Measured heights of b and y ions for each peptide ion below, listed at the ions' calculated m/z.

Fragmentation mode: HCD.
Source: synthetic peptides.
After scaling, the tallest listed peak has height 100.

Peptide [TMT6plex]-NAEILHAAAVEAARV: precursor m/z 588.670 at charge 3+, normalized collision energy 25
416.262	12	y(4)
454.264	100	b(6)²⁺
489.782	88	b(7)²⁺
497.775	44	y(10)²⁺
525.301	62	b(8)²⁺
544.293	12	b(3)
545.304	25	y(5)
560.819	62	b(9)²⁺
610.353	19	b(10)²⁺
610.859	19	y(12)²⁺
644.373	25	y(6)
657.377	19	b(4)
674.875	12	b(11)²⁺
675.380	6	y(13)²⁺
715.410	25	y(7)
770.461	44	b(5)
786.447	44	y(8)
857.484	44	y(9)

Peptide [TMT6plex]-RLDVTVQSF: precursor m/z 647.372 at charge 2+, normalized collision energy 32
166.086	26	y(1)
253.118	24	y(2)
357.229	5	b(4)²⁺
381.177	7	y(3)
386.271	3	b(1)
407.753	24	b(5)²⁺
457.287	24	b(6)²⁺
521.316	100	b(7)²⁺
564.832	40	b(8)²⁺
614.382	21	b(3)
713.451	7	b(4)
814.498	21	b(5)
913.567	37	b(6)
1041.625	28	b(7)
1128.657	4	b(8)

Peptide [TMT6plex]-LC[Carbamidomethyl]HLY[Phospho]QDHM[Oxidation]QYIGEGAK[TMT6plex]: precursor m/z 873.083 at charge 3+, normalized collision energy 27
343.254	11	b(1)
376.276	18	y(1)
447.313	5	y(2)
498.732	3	b(5)²⁺
504.334	38	y(3)
620.275	8	b(7)²⁺
621.323	4	y(9)²⁺
633.377	13	y(4)
640.344	5	b(3)
688.805	34	b(8)²⁺
689.853	40	y(10)²⁺
690.398	100	y(5)
747.366	6	y(11)²⁺
762.322	38	b(9)²⁺
803.482	47	y(6)
811.396	7	y(12)²⁺
826.352	48	b(10)²⁺
907.883	67	b(11)²⁺
932.911	19	y(13)²⁺
964.425	66	b(12)²⁺
966.546	28	y(7)
989.453	4	y(14)²⁺
992.936	9	b(13)²⁺
1057.457	23	b(14)²⁺
1057.982	26	y(15)²⁺
1085.968	5	b(15)²⁺
1094.604	17	y(8)
1121.487	5	b(16)²⁺
1137.997	5	y(16)²⁺
1239.543	18	b(7)
1241.640	5	y(9)
1376.602	7	b(8)

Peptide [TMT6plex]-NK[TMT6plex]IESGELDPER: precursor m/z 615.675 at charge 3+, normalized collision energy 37
175.119	30	y(1)
344.213	2	b(1)
351.239	6	b(2)²⁺
401.214	100	y(3)
407.781	4	b(3)²⁺
472.302	10	b(4)²⁺
515.818	4	b(5)²⁺
544.329	5	b(6)²⁺
608.851	23	b(7)²⁺
629.325	2	y(5)
665.393	7	b(8)²⁺
722.906	84	b(9)²⁺
835.954	3	b(11)²⁺
902.421	2	y(8)

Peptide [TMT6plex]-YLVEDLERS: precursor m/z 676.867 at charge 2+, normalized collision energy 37
106.050	1	y(1)
262.151	17	y(2)
391.194	3	y(3)
393.234	30	b(1)
504.278	66	y(4)
506.318	30	b(2)
605.386	27	b(3)
619.305	15	y(5)
624.345	13	b(8)²⁺
734.429	19	b(4)
748.347	8	y(6)
847.416	16	y(7)
849.456	100	b(5)
960.500	24	y(8)
962.540	16	b(6)
1091.582	14	b(7)

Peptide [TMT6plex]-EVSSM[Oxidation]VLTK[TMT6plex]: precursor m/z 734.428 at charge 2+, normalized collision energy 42
359.213	100	b(1)
376.276	55	y(1)
458.281	42	b(2)
477.323	42	y(2)
545.313	23	b(3)
590.407	28	y(3)
632.345	24	b(4)
689.476	11	y(4)
779.381	5	b(5)
878.449	3	b(6)
991.533	1	b(7)
1010.575	2	y(7)

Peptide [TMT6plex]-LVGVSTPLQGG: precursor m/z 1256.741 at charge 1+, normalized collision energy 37
261.119	8	y(3)
343.254	77	b(1)
374.203	2	y(4)
442.323	50	b(2)
471.256	12	y(5)
499.344	100	b(3)
572.304	2	y(6)
598.413	70	b(4)
685.445	71	b(5)
786.492	27	b(6)
996.629	6	b(8)
1124.688	3	b(9)

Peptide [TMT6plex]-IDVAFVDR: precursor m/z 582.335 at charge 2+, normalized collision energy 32
175.119	100	y(1)
290.146	3	y(2)
343.254	14	b(1)
389.214	2	y(3)
458.281	38	b(2)
536.283	2	y(4)
557.350	10	b(3)
607.320	4	y(5)
628.387	20	b(4)
706.388	18	y(6)
775.455	15	b(5)
821.415	9	y(7)
874.524	5	b(6)
989.551	20	b(7)